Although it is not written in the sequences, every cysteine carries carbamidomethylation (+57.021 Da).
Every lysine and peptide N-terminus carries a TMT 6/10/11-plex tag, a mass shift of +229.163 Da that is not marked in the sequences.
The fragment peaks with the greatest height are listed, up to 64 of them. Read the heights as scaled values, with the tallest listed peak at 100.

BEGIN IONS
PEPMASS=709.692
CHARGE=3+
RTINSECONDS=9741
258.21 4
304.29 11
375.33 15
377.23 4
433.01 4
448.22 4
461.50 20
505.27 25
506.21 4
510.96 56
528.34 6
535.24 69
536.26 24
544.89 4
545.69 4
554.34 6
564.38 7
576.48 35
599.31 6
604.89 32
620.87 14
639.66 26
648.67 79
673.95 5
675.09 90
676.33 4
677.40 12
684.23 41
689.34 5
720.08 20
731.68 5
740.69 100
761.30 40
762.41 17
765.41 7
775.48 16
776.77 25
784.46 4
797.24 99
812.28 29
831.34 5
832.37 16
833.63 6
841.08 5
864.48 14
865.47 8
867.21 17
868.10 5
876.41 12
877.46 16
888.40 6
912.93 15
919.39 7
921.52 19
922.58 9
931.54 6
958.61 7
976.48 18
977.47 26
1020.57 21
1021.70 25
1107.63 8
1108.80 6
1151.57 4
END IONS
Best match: FCDLVGVMGSAILCAER
Assignment confidence: 99%
Modifications: only the fixed ones
Formula: C88[13C]4H152N23[15N]O27S3
Calculated mass: 2126.0525 Da
Bonds covered: 14 of 16
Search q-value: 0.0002
Protein: Ran-binding protein 6 (PAPYR_8082, A0ABQ8UEQ8)
Location: 174-190
Taxon: Paratrimastix pyriformis
Order not fixed by the main ion series: C2-L4
Peak assignments:
mz,ion
304.29,y2
375.33,y3
535.24,y4
761.30,y6
832.37,y7
919.39,y8
976.48,y9
1107.63,y10
554.34,y10++
876.41,y16++
377.23,b1
765.41,b4
864.48,b5
921.52,b6
461.50,b6++
1020.57,b7
510.96,b7++
1151.57,b8
576.48,b8++
604.89,b9++
648.67,b10++
684.23,b11++
740.69,b12++
797.24,b13++
912.93,b15++
977.47,b16++
675.09,b11-H2O++
536.26,y4 M+1
762.41,y6 M+1
865.47,b5 M+1
922.58,b6 M+1
1108.80,y10 M+1

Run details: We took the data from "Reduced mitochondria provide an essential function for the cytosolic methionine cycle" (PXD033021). Sample species: Paratrimastix pyriformis. The sample: material: cells; tmt channels: differential centrifugation subcellular fractions (LOPIT). The proteins underwent trypsin digestion. Acquired on Orbitrap Fusion with CID. Fragments were measured at unit resolution, so match them within 0.5 m/z.